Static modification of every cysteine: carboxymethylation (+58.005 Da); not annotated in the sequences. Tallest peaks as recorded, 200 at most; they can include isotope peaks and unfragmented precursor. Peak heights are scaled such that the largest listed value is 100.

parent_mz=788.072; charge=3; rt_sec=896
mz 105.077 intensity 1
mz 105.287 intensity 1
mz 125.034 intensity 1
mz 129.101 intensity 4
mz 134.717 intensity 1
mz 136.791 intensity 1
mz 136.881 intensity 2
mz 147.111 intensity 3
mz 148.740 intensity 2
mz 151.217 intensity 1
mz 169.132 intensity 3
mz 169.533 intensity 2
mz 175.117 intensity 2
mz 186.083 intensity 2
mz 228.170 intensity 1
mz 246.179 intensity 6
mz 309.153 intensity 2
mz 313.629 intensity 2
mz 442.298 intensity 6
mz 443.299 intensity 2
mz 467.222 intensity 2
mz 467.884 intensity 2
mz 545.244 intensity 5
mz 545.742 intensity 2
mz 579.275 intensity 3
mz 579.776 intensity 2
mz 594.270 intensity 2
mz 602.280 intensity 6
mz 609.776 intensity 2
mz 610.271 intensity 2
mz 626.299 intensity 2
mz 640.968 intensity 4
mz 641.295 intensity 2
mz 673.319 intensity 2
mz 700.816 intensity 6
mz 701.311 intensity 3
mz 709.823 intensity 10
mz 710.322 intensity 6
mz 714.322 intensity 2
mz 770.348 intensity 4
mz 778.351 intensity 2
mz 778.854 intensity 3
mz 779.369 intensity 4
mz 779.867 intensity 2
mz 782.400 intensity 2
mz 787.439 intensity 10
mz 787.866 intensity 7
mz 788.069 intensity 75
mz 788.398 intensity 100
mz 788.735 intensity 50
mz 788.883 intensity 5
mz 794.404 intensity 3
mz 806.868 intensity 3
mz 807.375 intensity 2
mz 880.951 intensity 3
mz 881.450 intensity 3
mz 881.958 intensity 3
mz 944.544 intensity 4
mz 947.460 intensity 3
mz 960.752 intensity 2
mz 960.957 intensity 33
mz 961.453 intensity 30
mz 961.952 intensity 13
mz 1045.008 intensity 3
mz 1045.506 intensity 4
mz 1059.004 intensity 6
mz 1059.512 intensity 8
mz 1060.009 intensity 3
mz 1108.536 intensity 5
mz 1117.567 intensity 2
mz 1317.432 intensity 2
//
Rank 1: AGTRTDSREDEISPPPPNPVVK
Estimated probability: 90%
Elemental formula: C100H164N30O36
Order taken from the database: A1-G2, T3-D6, S7-D10, I12-S13, P16-N18, P19-V20
Ions assigned: y1 at 147.111, y2 at 246.179, y4 at 442.298, y9 at 944.544, y16^2+ at 880.951, y20^2+ at 1117.567, b6 at 602.280, b10^2+ at 545.244, b11^2+ at 609.776, b13^2+ at 709.823, b15^2+ at 806.868, b18^2+ at 960.957, b20^2+ at 1059.004, b21^2+ at 1108.536, y1-H2O at 129.101, y2-H2O at 228.170, b13-H2O^2+ at 700.816, precursor-NH3^3+ at 782.400, int(PPN) at 309.153, y4 isotope at 443.299, b10^2+ isotope at 545.742, b13-H2O^2+ isotope at 701.311, b13^2+ isotope at 710.322, b15^2+ isotope at 807.375, y16^2+ isotope at 881.450, y16^2+ 2nd isotope at 881.958, b18^2+ isotope at 961.453, b18^2+ 2nd isotope at 961.952, b20^2+ isotope at 1059.512, b20^2+ 2nd isotope at 1060.009

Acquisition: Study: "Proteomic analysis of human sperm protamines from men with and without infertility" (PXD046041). The sample comes from Homo sapiens. Experimental condition: material: sperm; extract: acid-extracted protamines, gel bands of protamine 1 and 2. The proteins underwent trypsin digestion. The instrument was Orbitrap Fusion Lumos.